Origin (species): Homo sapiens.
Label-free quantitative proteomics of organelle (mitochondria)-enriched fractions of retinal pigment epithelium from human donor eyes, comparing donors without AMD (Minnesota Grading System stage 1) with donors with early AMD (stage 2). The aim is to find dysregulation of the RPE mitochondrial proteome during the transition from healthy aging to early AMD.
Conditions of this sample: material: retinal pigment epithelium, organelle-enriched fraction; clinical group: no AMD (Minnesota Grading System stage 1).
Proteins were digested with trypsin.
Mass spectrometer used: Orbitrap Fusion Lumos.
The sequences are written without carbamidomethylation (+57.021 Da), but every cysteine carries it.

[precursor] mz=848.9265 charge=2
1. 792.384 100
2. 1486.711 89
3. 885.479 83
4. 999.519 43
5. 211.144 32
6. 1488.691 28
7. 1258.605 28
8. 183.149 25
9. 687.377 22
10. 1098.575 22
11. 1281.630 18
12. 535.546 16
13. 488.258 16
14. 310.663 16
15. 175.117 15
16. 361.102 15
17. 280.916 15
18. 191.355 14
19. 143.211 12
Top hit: LPPMCVNPTPGGTISR
Estimated confidence: very strong
Next best: none found
Mods: only the fixed ones
Calculated monoisotopic mass: 1695.8436 Da
Error: -3.1 ppm
Backbone bonds with an ion: 8 of 15
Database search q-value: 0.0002
From protein: ATP-dependent RNA helicase DHX30 (DHX30, Q7L2E3)
Protein positions: 26-41
Species: Homo sapiens
Neutral mass: 1695.838 Da
Order taken from the database: P3-M4, P8-T9, P10-S15
Fragment ions:
1. 792.384 100 "y(15)^2"
2. 1486.711 89 "y(14)"
3. 885.479 83 "y(9)"
4. 999.519 43 "y(10)"
5. 211.144 32 "b(2)"
6. 1488.691 28 "unknown"
7. 1258.605 28 "y(12)"
8. 183.149 25 "a(2)"
9. 687.377 22 "y(7)"
10. 1098.575 22 "y(11)"
11. 1281.630 18 "unknown"
12. 535.546 16 "unknown"
13. 488.258 16 "unknown"
14. 310.663 16 "unknown"
15. 175.117 15 "y(1)"
16. 361.102 15 "unknown"
17. 280.916 15 "unknown"
18. 191.355 14 "unknown"
19. 143.211 12 "unknown"